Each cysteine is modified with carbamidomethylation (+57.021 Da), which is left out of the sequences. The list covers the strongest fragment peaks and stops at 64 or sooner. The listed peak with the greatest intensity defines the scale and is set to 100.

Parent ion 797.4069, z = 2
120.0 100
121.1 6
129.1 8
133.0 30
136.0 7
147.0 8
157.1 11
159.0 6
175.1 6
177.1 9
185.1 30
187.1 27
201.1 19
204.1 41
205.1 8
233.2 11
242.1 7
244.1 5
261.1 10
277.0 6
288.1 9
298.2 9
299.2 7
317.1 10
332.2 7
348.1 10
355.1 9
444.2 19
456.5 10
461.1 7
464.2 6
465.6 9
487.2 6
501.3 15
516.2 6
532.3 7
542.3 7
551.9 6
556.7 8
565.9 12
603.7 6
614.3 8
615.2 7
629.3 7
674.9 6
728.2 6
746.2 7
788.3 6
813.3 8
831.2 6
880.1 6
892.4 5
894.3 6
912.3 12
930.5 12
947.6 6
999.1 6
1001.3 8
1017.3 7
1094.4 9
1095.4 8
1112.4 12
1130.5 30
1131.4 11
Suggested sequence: IALSTGGGSSVAEFLAN
Certainty: firm
Error: -3.4 ppm; Share of listed intensity explained: 44%; Bonds covered: 7 of 16; Precursor neutral mass: 1592.799 Da; Stretches of unproven order: I1-A2, S4-V11, A12-E13
Peak assignments: y1 = 133.0, y2 = 204.1, y3 = 317.1, y4 = 464.2, b2 = 185.1, b3 = 298.2, b11 = 930.5, b13 = 1130.5, y2-NH3 = 187.1, a2 = 157.1, a8 = 629.3, F immonium = 120.0, b13+i = 1131.4

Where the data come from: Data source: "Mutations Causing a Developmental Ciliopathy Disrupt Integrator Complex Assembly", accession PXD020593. The study's record names Drosophila melanogaster and Homo sapiens. Sample conditions: strain: S2. The peptides come from proteins digested with trypsin. The instrument in this experiment was Orbitrap Fusion. Fragment masses are of low resolution, good to about 0.5 m/z.